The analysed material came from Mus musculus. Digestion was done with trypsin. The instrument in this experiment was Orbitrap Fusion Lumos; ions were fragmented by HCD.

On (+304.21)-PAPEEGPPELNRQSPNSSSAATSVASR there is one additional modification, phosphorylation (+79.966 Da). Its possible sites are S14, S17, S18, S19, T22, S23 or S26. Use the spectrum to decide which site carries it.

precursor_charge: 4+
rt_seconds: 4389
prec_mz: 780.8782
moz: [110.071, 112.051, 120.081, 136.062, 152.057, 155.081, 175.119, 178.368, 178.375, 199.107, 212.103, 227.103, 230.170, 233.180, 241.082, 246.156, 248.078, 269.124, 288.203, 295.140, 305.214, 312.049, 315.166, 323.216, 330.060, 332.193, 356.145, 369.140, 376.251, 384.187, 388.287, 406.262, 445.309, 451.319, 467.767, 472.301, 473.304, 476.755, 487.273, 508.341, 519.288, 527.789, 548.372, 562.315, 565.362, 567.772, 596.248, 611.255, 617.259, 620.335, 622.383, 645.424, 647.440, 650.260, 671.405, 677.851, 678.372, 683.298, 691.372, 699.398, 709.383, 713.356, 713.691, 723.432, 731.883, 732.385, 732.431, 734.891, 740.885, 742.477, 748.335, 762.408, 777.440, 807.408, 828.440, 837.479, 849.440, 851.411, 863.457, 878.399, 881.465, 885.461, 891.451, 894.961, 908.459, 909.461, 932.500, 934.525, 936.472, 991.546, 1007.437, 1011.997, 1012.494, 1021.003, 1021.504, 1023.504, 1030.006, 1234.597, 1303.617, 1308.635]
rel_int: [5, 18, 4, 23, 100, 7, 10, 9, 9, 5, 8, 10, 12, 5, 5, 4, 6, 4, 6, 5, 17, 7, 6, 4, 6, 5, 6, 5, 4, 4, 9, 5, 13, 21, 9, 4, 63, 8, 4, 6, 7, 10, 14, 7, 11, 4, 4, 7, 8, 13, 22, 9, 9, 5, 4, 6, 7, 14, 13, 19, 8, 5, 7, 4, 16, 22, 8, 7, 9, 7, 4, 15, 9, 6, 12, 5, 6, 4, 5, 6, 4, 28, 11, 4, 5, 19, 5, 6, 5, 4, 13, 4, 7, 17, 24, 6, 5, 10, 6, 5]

y(11) at 1023.504 and y(13) at 1234.597 can be matched with the modification on S14, but not with it on S17. S14 fits y(10) at 936.472, y(11) at 1023.504 and y(13) at 1234.597; the alternative, S18, fails to. Supporting ion data: y(9) at 849.440, y(11) at 1023.504 and y(13) at 1234.597. Fit: S14, not S19. The modified residue is S14: (+304.21)-PAPEEGPPELNRQS(+79.97)PNSSSAATSVASR.

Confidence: confident
Peak annotations: [(175.119, "y(1)"), (305.214, "intact tag"), (356.145, "int(PEE)"), (445.309, "a(2)"), (473.304, "b(2)"), (519.288, "y(5)"), (620.335, "y(6)"), (671.405, "a(4)"), (691.372, "y(7)"), (699.398, "b(4)"), (762.408, "y(8)"), (828.440, "b(5)"), (849.440, "y(9)"), (851.411, "y(17)-H3PO4++"), (885.461, "b(6)"), (894.961, "b(14)-H3PO4++"), (936.472, "y(10)"), (1021.003, "y(20)-H3PO4++"), (1021.504, "y(20)-H3PO4++ M+1"), (1023.504, "y(11)"), (1234.597, "y(13)"), (1303.617, "y(14)-H3PO4")]